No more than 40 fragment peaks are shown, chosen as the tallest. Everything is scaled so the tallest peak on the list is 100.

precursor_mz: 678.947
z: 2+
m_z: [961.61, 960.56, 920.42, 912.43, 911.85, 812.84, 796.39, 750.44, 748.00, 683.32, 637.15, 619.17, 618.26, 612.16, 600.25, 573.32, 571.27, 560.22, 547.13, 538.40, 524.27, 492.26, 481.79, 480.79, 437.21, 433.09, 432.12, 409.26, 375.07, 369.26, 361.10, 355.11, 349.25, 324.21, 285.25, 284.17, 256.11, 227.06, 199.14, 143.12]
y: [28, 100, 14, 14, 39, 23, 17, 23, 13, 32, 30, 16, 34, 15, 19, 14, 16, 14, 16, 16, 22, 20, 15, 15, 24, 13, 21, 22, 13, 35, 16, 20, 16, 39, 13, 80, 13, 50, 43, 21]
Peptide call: LLGIPIILYTLK
Confidence: very strong, 99%
PTMs: none; Calculated monoisotopic mass: 1355.8792 Da; Bond coverage: 6 of 11; Protein match: CDP-diacylglycerol--glycerol-3-phosphate 3-phosphatidyltransferase (Tery_0298, Q119P7); Protein positions: 12-23; Precursor neutral mass: 1355.879 Da; Residues whose order the peaks leave open: P5-I6, T10-K12
Annotated peaks:
960.56 y8
284.17 b3
227.06 b2
199.14 a2
369.26 a4
961.61 y8 iso1
750.44 y6
524.27 y4
361.10 y3
480.79 y8^2
256.11 a3

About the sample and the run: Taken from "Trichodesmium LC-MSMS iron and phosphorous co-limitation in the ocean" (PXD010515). The sample comes from Trichodesmium erythraeum IMS101. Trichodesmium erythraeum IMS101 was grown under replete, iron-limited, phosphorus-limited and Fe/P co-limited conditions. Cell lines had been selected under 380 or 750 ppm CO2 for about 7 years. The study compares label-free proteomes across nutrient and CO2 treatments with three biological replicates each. Sample details: strain: IMS101. Proteins were digested with trypsin. MS used: Orbitrap Fusion. Fragment m/z values are accurate only to about 0.5.